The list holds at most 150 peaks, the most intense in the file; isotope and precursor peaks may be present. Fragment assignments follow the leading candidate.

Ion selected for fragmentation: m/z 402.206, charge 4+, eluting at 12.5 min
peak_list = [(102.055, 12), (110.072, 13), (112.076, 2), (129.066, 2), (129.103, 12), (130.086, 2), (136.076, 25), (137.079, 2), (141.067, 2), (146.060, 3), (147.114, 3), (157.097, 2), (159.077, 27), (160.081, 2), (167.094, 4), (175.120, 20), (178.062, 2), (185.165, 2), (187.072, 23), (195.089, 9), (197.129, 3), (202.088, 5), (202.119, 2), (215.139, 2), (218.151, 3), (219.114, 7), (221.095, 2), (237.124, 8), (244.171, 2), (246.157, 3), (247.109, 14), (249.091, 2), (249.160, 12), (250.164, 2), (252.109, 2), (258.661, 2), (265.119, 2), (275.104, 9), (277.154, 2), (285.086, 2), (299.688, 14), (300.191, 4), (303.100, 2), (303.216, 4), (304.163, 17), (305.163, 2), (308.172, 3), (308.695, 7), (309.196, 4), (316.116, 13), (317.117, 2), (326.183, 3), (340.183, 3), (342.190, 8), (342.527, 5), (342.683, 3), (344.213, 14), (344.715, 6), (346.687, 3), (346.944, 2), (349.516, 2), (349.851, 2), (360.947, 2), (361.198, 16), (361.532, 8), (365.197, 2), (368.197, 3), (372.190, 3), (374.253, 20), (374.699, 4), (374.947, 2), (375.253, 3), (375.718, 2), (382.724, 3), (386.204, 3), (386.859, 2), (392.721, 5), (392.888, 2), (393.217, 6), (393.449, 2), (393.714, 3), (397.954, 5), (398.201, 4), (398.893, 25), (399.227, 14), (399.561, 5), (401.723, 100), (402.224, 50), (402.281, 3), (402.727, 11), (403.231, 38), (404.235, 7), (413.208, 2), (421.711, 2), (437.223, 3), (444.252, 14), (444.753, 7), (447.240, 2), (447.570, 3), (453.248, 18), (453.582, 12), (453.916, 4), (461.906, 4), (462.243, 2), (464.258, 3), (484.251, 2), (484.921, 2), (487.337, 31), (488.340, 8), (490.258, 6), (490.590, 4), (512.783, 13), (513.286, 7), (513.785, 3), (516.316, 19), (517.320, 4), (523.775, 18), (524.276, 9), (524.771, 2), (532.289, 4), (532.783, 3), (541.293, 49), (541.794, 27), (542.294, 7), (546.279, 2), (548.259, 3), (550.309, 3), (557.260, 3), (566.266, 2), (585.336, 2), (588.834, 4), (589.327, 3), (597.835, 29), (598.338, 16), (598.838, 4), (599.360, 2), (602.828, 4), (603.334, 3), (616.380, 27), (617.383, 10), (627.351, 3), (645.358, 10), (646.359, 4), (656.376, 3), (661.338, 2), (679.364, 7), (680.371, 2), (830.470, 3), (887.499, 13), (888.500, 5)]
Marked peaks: 175.120: y1 +R | 304.163: y2 +E | 202.119: y3²⁺ +V | 516.316: y4 +I | 258.661: y4²⁺ | 645.358: y5 +E | 830.470: y7 +GK | 887.499: y8 +G | 444.252: y8²⁺ | 512.783: y9²⁺ +H | 342.190: y9³⁺ | 541.293: y10²⁺ +G | 361.198: y10³⁺ | 597.835: y11²⁺ +I | 398.893: y11³⁺ | 679.364: y12²⁺ +Y | 453.248: y12³⁺ | 249.091: b2 +M(+15.99)T | 386.204: y3-NH3 | 627.351: y5-H2O | 532.289: y10-H2O²⁺ | 532.783: y10-NH3²⁺ | 588.834: y11-H2O²⁺ | 589.327: y11-NH3²⁺ | 221.095: a2 | 397.954: precursor-NH3⁴⁺ | 167.094: GH-CO internal | 195.089: GH internal | 237.124: TY-CO internal | 247.109: TY-H2O internal | 249.160: YI-CO internal | 252.109: GHG internal | 265.119: TY internal | 277.154: YI internal | 308.172: IGH internal | 365.197: IGHG internal | 372.190: GGKE internal | 102.055: immonium E | 110.072: immonium H | 136.076: immonium Y | 137.079: immonium Y iso1 | 250.164: YI-CO internal iso1 | 305.163: y2 iso1 | 342.527: y9³⁺ iso1 | 361.532: y10³⁺ iso1 | 398.201: precursor-NH3⁴⁺ iso1 | 399.227: y11³⁺ iso1 | 399.561: y11³⁺ iso2 | 444.753: y8²⁺ iso1 | 453.582: y12³⁺ iso1 | 453.916: y12³⁺ iso2 | 513.286: y9²⁺ iso1 | 513.785: y9²⁺ iso2 | 517.320: y4 iso1 | 541.794: y10²⁺ iso1 | 542.294: y10²⁺ iso2 | 598.338: y11²⁺ iso1 | 598.838: y11²⁺ iso2 | 646.359: y5 iso1 | 888.500: y8 iso1
Peptide call: M(+15.99)TYIGHGGKEIVER, probability 0.90
Source protein: sulfate adenylyltransferase (SAMN02745219_03055, A0A1M6L4S9)
Protein positions: 1-14
Observed mass: 1604.795 Da
Order not fixed by the main ion series: M1-T2, G8-K9

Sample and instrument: Origin (species): Desulfofundulus sp. TPOSR. Recorded for this sample: strain: TPOSR (DSM 110707); genome: GCF_011393055.1; material: cells; treatment: lactate (20 mM) as electron donor; time: mid-exponential phase. The proteins underwent trypsin digestion. These are HCD spectra acquired on Orbitrap Exploris 480.